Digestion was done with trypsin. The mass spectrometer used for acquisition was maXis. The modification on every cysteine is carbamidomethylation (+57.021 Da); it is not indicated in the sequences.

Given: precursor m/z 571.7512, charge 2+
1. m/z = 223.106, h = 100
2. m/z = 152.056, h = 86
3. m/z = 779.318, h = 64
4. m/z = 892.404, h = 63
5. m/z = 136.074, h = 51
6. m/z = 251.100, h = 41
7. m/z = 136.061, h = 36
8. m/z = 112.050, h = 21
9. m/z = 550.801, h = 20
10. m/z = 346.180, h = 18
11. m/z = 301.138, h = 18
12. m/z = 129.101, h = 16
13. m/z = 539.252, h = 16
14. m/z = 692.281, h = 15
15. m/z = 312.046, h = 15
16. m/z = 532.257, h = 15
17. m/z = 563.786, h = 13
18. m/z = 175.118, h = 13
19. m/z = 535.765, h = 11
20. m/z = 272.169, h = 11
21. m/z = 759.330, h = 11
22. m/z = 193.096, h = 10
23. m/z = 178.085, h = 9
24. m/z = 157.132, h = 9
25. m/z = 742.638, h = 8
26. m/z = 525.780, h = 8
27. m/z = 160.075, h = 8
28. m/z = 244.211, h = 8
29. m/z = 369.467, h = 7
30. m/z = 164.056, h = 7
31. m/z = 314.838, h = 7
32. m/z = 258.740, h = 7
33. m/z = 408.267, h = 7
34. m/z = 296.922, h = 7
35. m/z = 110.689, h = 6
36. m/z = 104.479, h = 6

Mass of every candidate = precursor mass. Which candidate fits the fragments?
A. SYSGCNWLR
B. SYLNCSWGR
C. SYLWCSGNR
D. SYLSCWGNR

Best fit: D

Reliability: 0.99
Fragment annotation:
136.074 → immonium Y
175.118 → y(1)
223.106 → a(2)
251.100 → b(2)
346.180 → y(3)
532.257 → y(4)
692.281 → y(5)
779.318 → y(6)
892.404 → y(7)